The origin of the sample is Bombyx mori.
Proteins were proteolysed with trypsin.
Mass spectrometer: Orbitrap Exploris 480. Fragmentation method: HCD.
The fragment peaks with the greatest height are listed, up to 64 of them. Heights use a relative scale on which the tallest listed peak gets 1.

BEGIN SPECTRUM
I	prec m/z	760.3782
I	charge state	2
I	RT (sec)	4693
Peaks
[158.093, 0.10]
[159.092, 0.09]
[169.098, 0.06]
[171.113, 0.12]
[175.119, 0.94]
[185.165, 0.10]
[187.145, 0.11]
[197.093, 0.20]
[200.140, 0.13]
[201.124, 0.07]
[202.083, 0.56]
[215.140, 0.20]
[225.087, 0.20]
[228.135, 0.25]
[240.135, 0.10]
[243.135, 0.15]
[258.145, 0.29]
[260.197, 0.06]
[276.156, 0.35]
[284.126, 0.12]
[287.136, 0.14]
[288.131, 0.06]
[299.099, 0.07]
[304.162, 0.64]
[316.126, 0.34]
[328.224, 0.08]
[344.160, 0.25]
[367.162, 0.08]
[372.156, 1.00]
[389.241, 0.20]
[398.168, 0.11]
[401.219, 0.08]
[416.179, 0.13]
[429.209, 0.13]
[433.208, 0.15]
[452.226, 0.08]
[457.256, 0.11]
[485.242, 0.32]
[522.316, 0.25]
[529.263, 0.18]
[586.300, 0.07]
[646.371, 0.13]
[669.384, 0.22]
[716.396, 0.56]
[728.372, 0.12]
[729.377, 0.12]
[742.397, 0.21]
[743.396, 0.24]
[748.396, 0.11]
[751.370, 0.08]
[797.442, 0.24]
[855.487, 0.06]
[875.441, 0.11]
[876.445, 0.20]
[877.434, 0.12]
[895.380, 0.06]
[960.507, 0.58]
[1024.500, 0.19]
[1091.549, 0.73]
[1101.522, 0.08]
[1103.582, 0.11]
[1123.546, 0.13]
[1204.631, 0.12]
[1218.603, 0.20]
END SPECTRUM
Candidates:
1) SNNIMYQFPLHR - almost certain
Mods: none
Chemical formula: C68H102N20O18S
Monoisotopic mass: 1518.7402 Da
Matched intensity: 34%
Bonds covered: 8 of 11
Precursor neutral mass: 1518.742 Da
Assignments: 175.119 [y1], 522.316 [y4], 669.384 [y5], 797.442 [y6], 960.507 [y7], 1091.549 [y8], 1204.631 [y9], 202.083 [b2], 316.126 [b3], 429.209 [b4], 158.093 [y1-NH3], 299.099 [b3-NH3], 288.131 [a3], 401.219 [a4], 751.370 [precursor-H2O 2+]